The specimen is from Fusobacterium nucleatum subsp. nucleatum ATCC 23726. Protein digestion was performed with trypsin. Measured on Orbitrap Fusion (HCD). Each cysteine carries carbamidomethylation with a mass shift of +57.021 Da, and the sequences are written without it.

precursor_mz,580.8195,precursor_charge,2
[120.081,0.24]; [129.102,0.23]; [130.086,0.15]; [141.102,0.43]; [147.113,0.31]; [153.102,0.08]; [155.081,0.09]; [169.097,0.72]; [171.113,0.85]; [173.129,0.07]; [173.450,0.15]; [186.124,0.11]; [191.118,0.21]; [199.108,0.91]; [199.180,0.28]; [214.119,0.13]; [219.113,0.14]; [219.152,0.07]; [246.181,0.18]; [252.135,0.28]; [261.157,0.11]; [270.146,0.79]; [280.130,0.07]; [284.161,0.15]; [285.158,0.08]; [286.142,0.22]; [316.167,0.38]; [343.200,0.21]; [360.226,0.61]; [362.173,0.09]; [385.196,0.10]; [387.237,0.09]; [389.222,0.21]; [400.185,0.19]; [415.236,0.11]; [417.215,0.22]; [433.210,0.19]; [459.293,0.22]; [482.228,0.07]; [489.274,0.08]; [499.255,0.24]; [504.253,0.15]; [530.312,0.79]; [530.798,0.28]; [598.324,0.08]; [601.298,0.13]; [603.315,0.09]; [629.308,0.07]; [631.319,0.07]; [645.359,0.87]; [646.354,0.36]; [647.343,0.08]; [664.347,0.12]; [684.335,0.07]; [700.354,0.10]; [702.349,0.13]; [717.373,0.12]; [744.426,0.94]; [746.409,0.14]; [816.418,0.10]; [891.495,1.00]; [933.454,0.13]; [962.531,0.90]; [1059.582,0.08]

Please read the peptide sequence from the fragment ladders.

Converting the precursor at m/z 580.8195 (2+) to neutral mass gives 1159.624 Da.

Stepping through the y ions from the C-terminus, beginning from water plus a proton (19.018):
y1 147.113: +128.095 = K
y2 246.181: +99.068 = V
y3 360.226: +114.045 = N
y4 459.293: +99.067 = V
y 645.359: +186.066 = a gap that may be W, or A + D, or E + G (this step gives no order)
y 744.426: +99.067 = V
y 891.495: +147.069 = F
y 962.531: +71.036 = A
y 1059.582: +97.051 = P
The gap from the last y ion to the whole peptide (MH+) is 101.05, which corresponds to T

The b series is read from the N-terminus and starts from a proton (1.007):
b2 199.108: +198.101 = a gap that may be P + T (this step gives no order)
b3 270.146: +71.038 = A
b4 417.215: +147.069 = F
b 702.349: +285.134 = a gap that may be E + R, or V + W (this step gives no order)

Putting the steps together: TPAFV<gap 186.066>VNVK. This is not a full sequence.

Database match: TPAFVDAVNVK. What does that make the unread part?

The gap of 186.066 is DA, calculated 186.064.
The peptide's calculated mass is 1159.624 Da.

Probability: 99%
Fragment annotation: 120.081 imm(F), 129.102 y_1-H2O, 130.086 y_1-NH3, 141.102 internal-PA-CO, 147.113 y_1, 169.097 internal-PA, 171.113 a_2, 186.124 internal-VN-CO, 191.118 internal-AF-CO, 199.108 b_2, 214.119 internal-VN, 219.113 internal-AF, 246.181 y_2, 252.135 b_3-H2O, 270.146 b_3, 285.158 internal-AVN, 286.142 internal-VDA, 316.167 internal-PAF, 343.200 y_3-NH3, 360.226 y_3, 362.173 internal-FVD, 389.222 a_4, 400.185 internal-DAVN, 415.236 internal-PAFV, 417.215 b_4, 433.210 internal-AFVD, 459.293 y_4, 601.298 internal-PAFVDA, 645.359 y_6, 684.335 b_7-H2O, 702.349 b_7, 744.426 y_7, 891.495 y_8, 962.531 y_9, 1059.582 y_10